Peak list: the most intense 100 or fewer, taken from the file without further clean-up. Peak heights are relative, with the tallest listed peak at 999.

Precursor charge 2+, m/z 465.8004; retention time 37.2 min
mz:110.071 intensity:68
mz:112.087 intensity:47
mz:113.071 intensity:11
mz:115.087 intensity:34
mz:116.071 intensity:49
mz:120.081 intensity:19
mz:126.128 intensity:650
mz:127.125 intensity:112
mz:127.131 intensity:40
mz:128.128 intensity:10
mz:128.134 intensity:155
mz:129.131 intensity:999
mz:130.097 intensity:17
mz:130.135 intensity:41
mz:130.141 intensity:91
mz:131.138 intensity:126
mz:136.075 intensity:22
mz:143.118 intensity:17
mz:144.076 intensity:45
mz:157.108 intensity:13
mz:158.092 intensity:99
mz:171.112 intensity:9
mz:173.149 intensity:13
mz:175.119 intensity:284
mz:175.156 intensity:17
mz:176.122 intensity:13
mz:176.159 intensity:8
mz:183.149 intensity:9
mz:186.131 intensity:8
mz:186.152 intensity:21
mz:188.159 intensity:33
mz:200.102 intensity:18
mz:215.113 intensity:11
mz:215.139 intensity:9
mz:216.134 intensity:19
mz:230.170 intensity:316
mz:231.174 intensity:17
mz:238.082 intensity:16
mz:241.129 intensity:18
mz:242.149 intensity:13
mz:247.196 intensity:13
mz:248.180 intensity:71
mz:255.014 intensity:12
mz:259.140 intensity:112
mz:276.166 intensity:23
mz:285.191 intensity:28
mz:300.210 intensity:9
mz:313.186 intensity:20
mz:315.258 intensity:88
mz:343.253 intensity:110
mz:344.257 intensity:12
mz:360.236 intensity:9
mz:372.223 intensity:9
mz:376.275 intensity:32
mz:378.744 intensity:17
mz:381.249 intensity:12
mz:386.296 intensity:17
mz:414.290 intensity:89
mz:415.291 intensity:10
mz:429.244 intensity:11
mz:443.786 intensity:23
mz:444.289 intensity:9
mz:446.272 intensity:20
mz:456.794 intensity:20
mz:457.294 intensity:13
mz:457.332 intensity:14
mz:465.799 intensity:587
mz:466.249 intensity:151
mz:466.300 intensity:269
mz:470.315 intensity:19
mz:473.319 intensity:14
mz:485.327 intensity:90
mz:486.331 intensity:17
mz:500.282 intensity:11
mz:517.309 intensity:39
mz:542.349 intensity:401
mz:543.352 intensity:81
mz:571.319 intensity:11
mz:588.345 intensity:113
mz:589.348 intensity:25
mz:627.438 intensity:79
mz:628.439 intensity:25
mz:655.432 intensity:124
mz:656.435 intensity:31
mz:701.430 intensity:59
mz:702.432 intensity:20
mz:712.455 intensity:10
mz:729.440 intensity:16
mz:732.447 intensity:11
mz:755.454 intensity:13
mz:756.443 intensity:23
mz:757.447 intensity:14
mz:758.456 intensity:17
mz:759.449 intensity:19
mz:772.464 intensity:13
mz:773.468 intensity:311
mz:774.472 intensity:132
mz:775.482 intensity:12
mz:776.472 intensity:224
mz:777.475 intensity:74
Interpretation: [TMT6plex]-LAAGITR 0.99
Molecular formula: C38[13C]4H76N11[15N]O11 | Explained intensity: 75% | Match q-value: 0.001 | Neutral mass: 929.586 Da
Assigned peaks: 129.131 -> reporter ion, 126.128 -> reporter ion, 465.799 -> p(2+), 542.349 -> b4, 230.170 -> cleaved tag, 175.119 -> y1, 466.300 -> p(2+) iso1, 128.134 -> reporter ion, 131.138 -> reporter ion, 655.432 -> b5, 588.345 -> y6, 259.140 -> y2-NH3, 127.125 -> reporter ion, 343.253 -> b1, 158.092 -> y1-NH3, 130.141 -> reporter ion, 485.327 -> b3, 414.290 -> b2, 315.258 -> a1, 543.352 -> b4 iso1, 627.438 -> a5, 112.087 -> immonium R-NH3, 130.135 -> reporter ion, 127.131 -> reporter ion, 517.309 -> y5, 656.435 -> b5 iso1, 628.439 -> a5 iso1, 589.348 -> y6 iso1, 276.166 -> y2, 456.794 -> p-H2O(2+), 446.272 -> y4, 313.186 -> int AAGI, 200.102 -> int AAG, 386.296 -> a2, 231.174 -> cleaved tag iso1, 486.331 -> b3 iso1, 143.118 -> int GI-CO, 457.332 -> a3, 176.122 -> y1 iso1, 457.294 -> p-H2O(2+) iso1, 157.108 -> y1-H2O, 242.149 -> int AGI, 344.257 -> b1 iso1, 429.244 -> y4-NH3, 571.319 -> y6-NH3, 500.282 -> y5-NH3, 128.128 -> reporter ion, 415.291 -> b2 iso1, 372.223 -> y3-NH3, 215.139 -> int IT, 171.112 -> int GI

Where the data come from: enzyme=trypsin.